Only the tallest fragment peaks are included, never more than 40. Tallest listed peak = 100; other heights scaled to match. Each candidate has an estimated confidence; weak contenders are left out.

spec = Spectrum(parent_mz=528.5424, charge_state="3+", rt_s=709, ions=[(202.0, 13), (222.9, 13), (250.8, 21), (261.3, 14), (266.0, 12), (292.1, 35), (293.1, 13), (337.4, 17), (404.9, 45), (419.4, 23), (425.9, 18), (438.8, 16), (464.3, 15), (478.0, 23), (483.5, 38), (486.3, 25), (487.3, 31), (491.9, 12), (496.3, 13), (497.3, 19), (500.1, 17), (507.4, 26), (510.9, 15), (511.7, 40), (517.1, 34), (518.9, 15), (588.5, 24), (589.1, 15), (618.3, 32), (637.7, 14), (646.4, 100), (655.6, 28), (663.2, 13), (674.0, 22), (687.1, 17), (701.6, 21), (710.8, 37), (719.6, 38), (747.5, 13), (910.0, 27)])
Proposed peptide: C[Carbamidomethyl]SHC[Carbamidomethyl]EYEEDVQK - highly likely
Modifications: carbamidomethylation on C1 and carbamidomethylation on C4
Elemental formula: C63H94N18O26S2
Calculated mass: 1582.6028 Da
Matched intensity: 20%
Bonds covered: 5 of 11
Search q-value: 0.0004
Source protein: DNA topoisomerase 1 (topA, A0A2T5IKX9)
Protein positions: 678-689
Species: Trichococcus patagoniensis
Precursor neutral mass: 1582.605 Da
Peaks accounted for:
mz,ion
719.6,b11(2+)
483.5,b7(2+)
618.3,y5
655.6,b10(2+)
419.4,b6(2+)
674.0,b5
337.4,b5(2+)

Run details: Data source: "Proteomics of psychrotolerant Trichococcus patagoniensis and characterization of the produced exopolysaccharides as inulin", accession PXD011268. The sample was prepared from Trichococcus patagoniensis. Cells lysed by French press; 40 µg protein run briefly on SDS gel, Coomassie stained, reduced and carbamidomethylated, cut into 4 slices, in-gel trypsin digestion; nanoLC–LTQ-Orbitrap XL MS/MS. Conditions of this sample: strain: DSM 18806T; material: cells; treatment: growth at 30 °C; extract: French press lysate, in-gel tryptic digest; fraction: gel slice a. Digested with trypsin. Ion dissociation was performed by CID. Fragments were measured at unit resolution, so match them within 0.5 m/z.